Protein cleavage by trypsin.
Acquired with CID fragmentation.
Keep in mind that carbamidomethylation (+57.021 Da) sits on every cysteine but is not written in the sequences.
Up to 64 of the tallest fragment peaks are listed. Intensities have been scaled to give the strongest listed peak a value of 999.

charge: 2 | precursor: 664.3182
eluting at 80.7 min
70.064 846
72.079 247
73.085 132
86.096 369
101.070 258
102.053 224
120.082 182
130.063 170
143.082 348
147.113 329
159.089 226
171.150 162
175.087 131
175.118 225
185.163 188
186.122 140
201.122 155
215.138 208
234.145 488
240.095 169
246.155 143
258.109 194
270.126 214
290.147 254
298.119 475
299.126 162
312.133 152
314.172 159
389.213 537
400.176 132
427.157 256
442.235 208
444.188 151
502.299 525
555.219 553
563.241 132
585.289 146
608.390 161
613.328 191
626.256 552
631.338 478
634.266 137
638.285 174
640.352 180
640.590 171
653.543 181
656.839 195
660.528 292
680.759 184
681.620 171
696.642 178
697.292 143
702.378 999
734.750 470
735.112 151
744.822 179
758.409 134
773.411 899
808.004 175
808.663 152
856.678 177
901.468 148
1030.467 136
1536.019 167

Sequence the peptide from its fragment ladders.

The neutral mass of the precursor (m/z 664.3182, 2+) is 1326.622 Da.

y series, C-terminal end first, starting from the mass of water plus a proton (19.018):
y1 175.118: +156.100 = R
y2 290.147: +115.029 = D
y3 389.213: +99.066 = V
y4 502.299: +113.086 = L/I
y5 631.338: +129.039 = E
y6 702.378: +71.040 = A
y7 773.411: +71.033 = A
y8 901.468: +128.057 = Q
The gap from the last y ion to the whole peptide (MH+) is 426.16, which corresponds to a gap, left open

The b-ion series, read from the N-terminus, with a start of 1.007 (one proton):
b(n) 298.119: +297.112 = a gap, left open
b(n) 427.157: +129.038 = E
b(n) 555.219: +128.062 = Q
b(n) 626.256: +71.037 = A
b(n) 697.292: +71.036 = A

From these steps alone: [297.112]EQAAELVDR. Mass does not tell L from I, so L stands for either.

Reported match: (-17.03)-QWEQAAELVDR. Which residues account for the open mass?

- (-17.03)-QW: calculated 297.111, observed 297.112
Its calculated mass is 1326.620 Da, and the precursor gives 1326.622.

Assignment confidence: 0.99
Fragment ions:
y6	702.378
y7	773.411
b4	555.219
b5	626.256
y3	389.213
y4	502.299
y5	631.338
b2	298.119
Imm-L/I	86.096
AA internal	143.082
Imm-Q	101.070
b3	427.157
y2	290.147
Imm-V	72.079
Imm-W	159.089
y1	175.118
a2	270.126
y8-H2O(2+)	442.235
EQ internal	258.109
y5-H2O	613.328
EQ-H2O internal	240.095
AEL internal	314.172
WEQ internal	444.188
y8	901.468
b6	697.292